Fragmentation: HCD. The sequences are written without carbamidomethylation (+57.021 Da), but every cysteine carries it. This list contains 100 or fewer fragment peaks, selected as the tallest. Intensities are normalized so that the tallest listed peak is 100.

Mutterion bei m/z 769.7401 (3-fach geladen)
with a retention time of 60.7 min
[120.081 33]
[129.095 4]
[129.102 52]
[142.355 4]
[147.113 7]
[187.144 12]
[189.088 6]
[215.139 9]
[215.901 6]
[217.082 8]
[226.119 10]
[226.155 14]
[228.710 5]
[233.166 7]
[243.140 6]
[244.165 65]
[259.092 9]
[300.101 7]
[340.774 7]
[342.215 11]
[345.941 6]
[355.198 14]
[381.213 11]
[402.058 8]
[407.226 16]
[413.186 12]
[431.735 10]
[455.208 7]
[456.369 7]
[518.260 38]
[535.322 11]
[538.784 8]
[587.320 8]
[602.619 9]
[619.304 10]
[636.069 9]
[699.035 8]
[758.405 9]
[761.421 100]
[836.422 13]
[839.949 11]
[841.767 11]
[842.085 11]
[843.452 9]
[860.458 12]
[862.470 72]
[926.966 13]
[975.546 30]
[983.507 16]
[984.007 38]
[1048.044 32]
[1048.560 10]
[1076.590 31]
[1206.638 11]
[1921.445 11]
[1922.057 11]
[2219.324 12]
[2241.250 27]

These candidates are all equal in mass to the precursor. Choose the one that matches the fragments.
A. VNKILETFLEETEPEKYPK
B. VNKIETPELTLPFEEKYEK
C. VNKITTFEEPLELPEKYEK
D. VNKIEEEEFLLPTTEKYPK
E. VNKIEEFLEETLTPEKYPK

E
Counting the matched b and y ions gives 9 for A, 4 for B, 4 for C, 8 for D and 14 for E.

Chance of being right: 99%
Annotated peaks: {"imm. F": 120.08, "y1-H2O": 129.10, "y1": 147.11, "int TL-CO": 187.14, "int TL": 215.14, "y2-H2O": 226.16, "y2": 244.17, "int EE": 259.09, "b3": 342.22, "int PEK": 355.20, "y6++": 381.21, "y3": 407.23, "y7++": 431.74, "int PEKY": 518.26, "y4": 535.32, "y6": 761.42, "b7": 860.46, "y7": 862.47, "y15++": 926.97, "y8": 975.55, "y16++": 983.51, "y16++ isotope": 984.01, "y9": 1076.59}